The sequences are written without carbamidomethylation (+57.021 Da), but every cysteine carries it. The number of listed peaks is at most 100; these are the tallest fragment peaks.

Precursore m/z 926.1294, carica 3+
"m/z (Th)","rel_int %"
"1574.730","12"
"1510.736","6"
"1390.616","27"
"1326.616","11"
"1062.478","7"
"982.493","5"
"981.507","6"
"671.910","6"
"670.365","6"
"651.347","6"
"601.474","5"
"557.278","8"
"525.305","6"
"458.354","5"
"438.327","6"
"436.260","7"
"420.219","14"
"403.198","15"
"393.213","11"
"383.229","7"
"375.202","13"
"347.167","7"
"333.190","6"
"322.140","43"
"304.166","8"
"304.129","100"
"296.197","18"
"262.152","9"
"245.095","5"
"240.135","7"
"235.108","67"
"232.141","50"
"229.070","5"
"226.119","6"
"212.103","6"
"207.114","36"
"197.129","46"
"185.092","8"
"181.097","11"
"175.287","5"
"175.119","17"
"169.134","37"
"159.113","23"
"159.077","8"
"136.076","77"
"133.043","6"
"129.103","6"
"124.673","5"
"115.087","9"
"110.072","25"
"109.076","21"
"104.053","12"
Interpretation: YASVPVVSAASGIALGGGCELM(+15.99)LHSASR, probability 0.90
Molecular formula: C118H194N34O39S2; Calculated monoisotopic mass: 2775.3684 Da; Matched intensity: 71%; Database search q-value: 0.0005; Taxon: Cupriavidus necator; Residues the ladder does not order: Y1-A2, V4-I13, A14-L15, G16-M22
Identified fragments:
304.129: b3-H2O
136.076: Imm-Y
235.108: b2
197.129: int. VP
322.140: b3
169.134: int. VP-CO
207.114: a2
1390.616: y13
110.072: Imm-H
296.197: int. VPV
175.119: y1
403.198: b4-H2O
420.219: y4
104.053: Imm-M
1574.730: y15
1326.616: y13-CH4SO
262.152: y2
557.278: y5
159.077: int. AS
383.229: int. SVPV
1510.736: y15-CH4SO
133.043: Imm-C(cam)
670.365: y6
333.190: y3
525.305: int. PVVSAA

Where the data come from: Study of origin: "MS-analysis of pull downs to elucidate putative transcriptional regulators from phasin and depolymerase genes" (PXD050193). The origin of the sample is Cupriavidus necator H16. Sample conditions: strain: Re2058/pCB113 (derived from H16); material: promoter pull-down eluate from crude protein extract; medium: mineral salts medium with canola oil and urea; treatment: promoter DNA pull-down. Peptides were produced with trypsin as the protease. Instrument: Q Exactive HF. Fragment peaks have been charge-reduced to 1+ wherever their charge could be determined.